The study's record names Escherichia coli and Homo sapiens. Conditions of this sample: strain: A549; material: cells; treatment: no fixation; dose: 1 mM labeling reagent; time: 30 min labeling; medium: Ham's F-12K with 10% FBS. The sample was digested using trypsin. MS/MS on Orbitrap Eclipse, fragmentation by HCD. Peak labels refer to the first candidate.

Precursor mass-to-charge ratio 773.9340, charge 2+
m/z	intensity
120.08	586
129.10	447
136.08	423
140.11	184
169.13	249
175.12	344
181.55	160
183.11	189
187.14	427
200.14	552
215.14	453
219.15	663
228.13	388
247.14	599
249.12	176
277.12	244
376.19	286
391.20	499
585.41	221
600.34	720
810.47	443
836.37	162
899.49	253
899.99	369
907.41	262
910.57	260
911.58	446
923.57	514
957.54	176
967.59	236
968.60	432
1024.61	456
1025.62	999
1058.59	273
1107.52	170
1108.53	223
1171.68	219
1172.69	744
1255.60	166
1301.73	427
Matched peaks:
175.12	y1+ +R
585.41	y4+ +LK[Propionyl]L
910.57	y7+ +PEV
967.59	y8+ +G
1024.61	y9+ +G
1171.68	y10+ +F
247.14	b2+ +VF
376.19	b3+ +E
219.15	a2+
120.08	imm(F)
Top hit: VFEFGGPEVLK[Propionyl]LR
How sure: 90%
Mass error: -1.3 ppm; Cleavages seen: 7 of 12; Stretches of unproven order: V1-F2, P7-V9, L10-L12